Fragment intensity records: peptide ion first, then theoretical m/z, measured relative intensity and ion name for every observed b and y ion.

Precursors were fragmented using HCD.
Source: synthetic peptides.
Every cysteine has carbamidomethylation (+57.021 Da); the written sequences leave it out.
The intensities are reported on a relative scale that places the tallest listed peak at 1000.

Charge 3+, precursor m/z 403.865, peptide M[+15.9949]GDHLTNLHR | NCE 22
156.593/115 (y(2)^2)
175.119/308 (y(1))
205.064/58 (b(2))
213.135/231 (y(3)^2)
229.079/19 (b(4)^2)
270.156/154 (y(4)^2)
285.621/96 (b(5)^2)
312.178/923 (y(2))
320.091/58 (b(3))
320.680/269 (y(5)^2)
336.145/154 (b(6)^2)
425.262/442 (y(3))
445.751/365 (y(7)^2)
449.708/38 (b(8)^2)
457.150/289 (b(4))
503.265/231 (y(8)^2)
531.776/1000 (y(9)^2)
539.305/731 (y(4))
570.234/96 (b(5))
640.353/500 (y(5))
671.282/58 (b(6))
753.437/58 (y(6))
785.325/212 (b(7))
898.409/77 (b(8))

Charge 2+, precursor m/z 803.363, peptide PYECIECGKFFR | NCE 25
175.119/220 (y(1))
261.123/590 (b(2))
322.187/160 (y(2))
390.166/600 (b(3))
469.256/370 (y(3))
550.197/370 (b(4))
597.351/70 (y(4))
608.784/210 (y(9)^2)
654.372/240 (y(5))
663.281/230 (b(5))
673.305/1000 (y(10)^2)
754.837/950 (y(11)^2)
792.323/320 (b(6))
814.403/530 (y(6))
943.445/980 (y(7))
952.354/100 (b(7))
1009.375/40 (b(8))
1056.530/460 (y(8))
1137.470/190 (b(9))
1216.560/870 (y(9))
1284.539/120 (b(10))
1345.603/820 (y(10))
1431.607/160 (b(11))
1508.666/160 (y(11))

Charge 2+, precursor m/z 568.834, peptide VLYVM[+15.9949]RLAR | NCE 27
175.119/1000 (y(1))
213.160/500 (b(2))
246.156/90 (y(2))
359.240/110 (y(3))
376.223/180 (b(3))
381.226/60 (y(6)^2)
462.758/220 (y(7)^2)
475.292/50 (b(4))
515.341/60 (y(4))
519.300/90 (y(8)^2)
662.377/30 (y(5))
778.428/40 (b(6))
891.512/50 (b(7))
962.549/400 (b(8))

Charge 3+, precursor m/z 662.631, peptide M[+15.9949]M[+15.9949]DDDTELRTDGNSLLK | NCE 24
147.113/143 (y(1))
260.197/89 (y(2))
295.078/196 (b(2))
410.105/54 (b(3))
502.280/89 (y(9)^2)
525.132/36 (b(4))
558.822/411 (y(10)^2)
623.344/125 (y(11)^2)
631.377/89 (y(6))
640.159/107 (b(5))
673.867/411 (y(12)^2)
678.258/54 (b(11)^2)
731.381/214 (y(13)^2)
763.790/36 (b(13)^2)
788.894/625 (y(14)^2)
807.306/89 (b(14)^2)
846.408/1000 (y(15)^2)
863.848/36 (b(15)^2)
870.249/36 (b(7))
919.925/161 (y(16)^2)

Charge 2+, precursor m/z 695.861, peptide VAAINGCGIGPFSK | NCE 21
147.113/30 (y(1))
171.113/140 (b(2))
234.145/140 (y(2))
242.150/430 (b(3))
355.234/260 (b(4))
469.277/120 (b(5))
478.266/200 (y(4))
518.748/40 (y(10)^2)
535.287/660 (y(5))
575.290/210 (y(11)^2)
610.808/530 (y(12)^2)
646.327/120 (y(13)^2)
648.372/50 (y(6))
705.393/180 (y(7))
743.350/80 (b(8))
856.435/260 (b(9))
865.424/130 (y(8))
913.456/100 (b(10))
922.445/510 (y(9))
1036.488/1000 (y(10))
1149.572/190 (y(11))
1157.577/60 (b(12))
1220.609/130 (y(12))
1244.609/30 (b(13))

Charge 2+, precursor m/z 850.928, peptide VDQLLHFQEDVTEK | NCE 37
147.113/440 (y(1))
215.103/260 (b(2))
276.155/190 (y(2))
343.161/1000 (b(3))
377.203/420 (y(3))
456.245/290 (b(4))
476.271/230 (y(4))
566.767/160 (y(9)^2)
569.329/80 (b(5))
591.298/130 (y(5))
706.388/270 (b(6))
720.341/100 (y(6))
848.400/120 (y(7))
853.457/160 (b(7))
981.515/110 (b(8))
995.468/350 (y(8))
1132.527/310 (y(9))
1225.585/300 (b(10))
1245.611/120 (y(10))

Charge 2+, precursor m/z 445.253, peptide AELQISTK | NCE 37
147.113/348 (y(1))
201.087/833 (b(2))
248.160/394 (y(2))
314.171/61 (b(3))
335.193/1000 (y(3))
448.277/727 (y(4))
576.335/303 (y(5))
689.419/545 (y(6))
818.462/61 (y(7))

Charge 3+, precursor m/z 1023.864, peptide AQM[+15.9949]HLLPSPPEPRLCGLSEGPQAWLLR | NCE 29
175.119/105 (y(1))
200.103/88 (b(2))
347.138/53 (b(3))
484.197/175 (b(4))
587.366/18 (y(4))
597.281/404 (b(5))
710.365/404 (b(6))
894.450/35 (b(8))
926.996/333 (y(16)^2)
940.536/140 (y(8))
1040.044/35 (y(18)^2)
1088.570/105 (y(19)^2)
1132.086/53 (y(20)^2)
1156.611/35 (y(10))
1180.613/1000 (y(21)^2)
1217.598/35 (b(11))
1237.155/298 (y(22)^2)
1293.697/105 (y(23)^2)
1362.226/35 (y(24)^2)

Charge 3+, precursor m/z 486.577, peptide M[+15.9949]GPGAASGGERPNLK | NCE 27
147.113/30 (y(1))
205.064/220 (b(2))
302.117/20 (b(3))
359.138/20 (b(4))
430.175/20 (b(5))
435.743/20 (y(8)^2)
471.293/20 (y(4))
479.259/90 (y(9)^2)
514.778/290 (y(10)^2)
550.296/190 (y(11)^2)
578.807/330 (y(12)^2)
599.767/10 (b(13)^2)
627.333/1000 (y(13)^2)
655.844/390 (y(14)^2)
870.479/30 (y(8))
957.511/30 (y(9))
1028.548/20 (y(10))

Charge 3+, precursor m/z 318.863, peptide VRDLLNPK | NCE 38
147.113/320 (y(1))
186.106/40 (b(3)^2)
244.166/630 (y(2))
256.177/120 (b(2))
358.208/70 (y(3))
371.204/1000 (b(3))
484.288/190 (b(4))
597.372/30 (b(5))

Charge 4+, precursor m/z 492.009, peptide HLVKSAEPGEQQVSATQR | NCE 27
175.119/20 (y(1))
251.150/70 (b(2))
281.651/10 (y(5)^2)
303.178/30 (y(2))
350.219/20 (b(3))
383.216/80 (b(7)^2)
392.872/60 (b(11)^3)
404.225/110 (y(3))
431.743/10 (b(8)^2)
435.558/40 (b(12)^3)
460.253/110 (b(9)^2)
475.262/160 (y(4))
497.591/30 (b(14)^3)
524.775/410 (b(10)^2)
562.294/1000 (y(5))
572.295/10 (y(16)^3)
588.804/330 (b(11)^2)
652.833/400 (b(12)^2)
661.363/250 (y(6))
702.367/20 (b(13)^2)
765.425/70 (b(7))
789.421/30 (y(7))
1048.542/20 (b(10))

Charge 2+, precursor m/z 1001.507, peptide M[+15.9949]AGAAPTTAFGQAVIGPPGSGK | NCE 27
204.134/20 (y(2))
219.080/130 (b(2))
276.101/110 (b(3))
291.166/20 (y(3))
347.138/310 (b(4))
418.175/450 (b(5))
445.241/60 (y(5))
542.293/310 (y(6))
599.315/630 (y(7))
616.276/20 (b(7))
712.399/240 (y(8))
717.324/30 (b(8))
788.361/60 (b(9))
792.923/240 (y(17)^2)
811.467/110 (y(9))
828.441/120 (y(18)^2)
882.504/90 (y(10))
935.429/40 (b(10))
1010.563/40 (y(11))
1067.584/200 (y(12))
1191.546/50 (b(13))
1214.653/230 (y(13))
1285.690/130 (y(14))
1290.615/50 (b(14))
1386.738/120 (y(15))
1403.699/100 (b(15))
1460.720/50 (b(16))
1487.785/40 (y(16))
1584.838/1000 (y(17))
1655.875/150 (y(18))
1854.971/20 (y(21))